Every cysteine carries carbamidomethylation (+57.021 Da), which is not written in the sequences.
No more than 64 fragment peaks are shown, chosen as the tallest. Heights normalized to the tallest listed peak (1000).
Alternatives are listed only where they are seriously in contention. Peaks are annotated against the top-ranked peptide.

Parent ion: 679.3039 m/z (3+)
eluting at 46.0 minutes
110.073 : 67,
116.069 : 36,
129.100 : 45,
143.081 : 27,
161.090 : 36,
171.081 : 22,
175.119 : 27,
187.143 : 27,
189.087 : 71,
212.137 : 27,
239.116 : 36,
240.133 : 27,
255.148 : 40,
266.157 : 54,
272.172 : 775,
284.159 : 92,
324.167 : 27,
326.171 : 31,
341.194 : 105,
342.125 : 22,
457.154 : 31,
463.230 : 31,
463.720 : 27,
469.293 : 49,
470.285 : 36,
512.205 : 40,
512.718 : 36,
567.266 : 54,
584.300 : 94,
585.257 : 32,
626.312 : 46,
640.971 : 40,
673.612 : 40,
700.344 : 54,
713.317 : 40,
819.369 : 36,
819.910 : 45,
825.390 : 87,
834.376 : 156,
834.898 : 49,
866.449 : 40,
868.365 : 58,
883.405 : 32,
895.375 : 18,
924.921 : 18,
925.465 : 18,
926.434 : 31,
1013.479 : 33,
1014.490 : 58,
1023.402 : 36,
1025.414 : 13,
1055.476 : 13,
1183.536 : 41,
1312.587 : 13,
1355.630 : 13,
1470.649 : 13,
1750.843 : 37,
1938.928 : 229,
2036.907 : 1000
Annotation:
175.119: y1
272.172: y2
567.266: y4
1023.402: y8
512.205: y8^2+
189.087: b2
1013.479: b9
255.148: y2-NH3
341.194: y3-H3PO4
469.293: y4-H3PO4
1183.536: y10-H3PO4
284.159: b3-H2O
866.449: b8-H2O
161.090: a2
457.154: internal PEDD
110.073: imm H
Suggested sequence: STLSTHKEEPEDDKS(ph)PR - 90%
Molecular formula: C80H131N24O36P; Calculated mass: 2034.8895 Da; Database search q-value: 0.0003; Neutral mass: 2034.890 Da; Residues the ladder does not order: S1-T2, L3-E9, P10-D13, K14-S15

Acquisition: The sample: organism: Hordeum vulgare; material: seed embryo; extract: phosphopeptide enrichment (HAMMOC). Digestion was done with trypsin. Instrument = TripleTOF 5600.